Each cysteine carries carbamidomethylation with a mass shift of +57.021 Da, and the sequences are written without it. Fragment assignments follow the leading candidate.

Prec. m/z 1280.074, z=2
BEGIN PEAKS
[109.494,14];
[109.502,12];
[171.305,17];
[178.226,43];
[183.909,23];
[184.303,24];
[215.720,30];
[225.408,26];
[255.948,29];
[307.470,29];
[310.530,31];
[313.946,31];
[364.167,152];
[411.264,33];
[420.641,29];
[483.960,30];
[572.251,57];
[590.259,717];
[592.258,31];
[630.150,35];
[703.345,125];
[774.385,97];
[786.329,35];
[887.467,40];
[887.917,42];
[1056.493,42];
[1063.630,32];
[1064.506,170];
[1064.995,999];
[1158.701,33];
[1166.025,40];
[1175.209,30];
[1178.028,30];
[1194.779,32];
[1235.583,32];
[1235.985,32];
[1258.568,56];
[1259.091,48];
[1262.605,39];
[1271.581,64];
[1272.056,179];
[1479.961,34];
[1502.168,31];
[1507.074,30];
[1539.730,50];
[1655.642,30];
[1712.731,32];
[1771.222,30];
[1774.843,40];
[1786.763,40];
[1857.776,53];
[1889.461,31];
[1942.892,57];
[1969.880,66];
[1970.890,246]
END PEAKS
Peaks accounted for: 364.167 is y3, 572.251 is y5-H2O, 590.259 is y5, 703.345 is y6, 774.385 is y7, 786.329 is b7, 887.467 is y8, 1064.506 is y18++, 1262.605 is y11, 1271.581 is prec-NH3++, 1655.642 is b14-NH3, 1969.880 is b17
Match: TQSDPQEPREENCTIALPECGK
Estimated probability: 0.90
Formula: C103H167N31O41S2; Monoisotopic mass: 2558.1377 Da; Residues the ladder does not order: T1-D4, P5-E7, P8-E11, N12-T14, P18-E19, C20-K22

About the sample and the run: The spectra were recorded with HCD fragmentation. Source: synthetic peptides.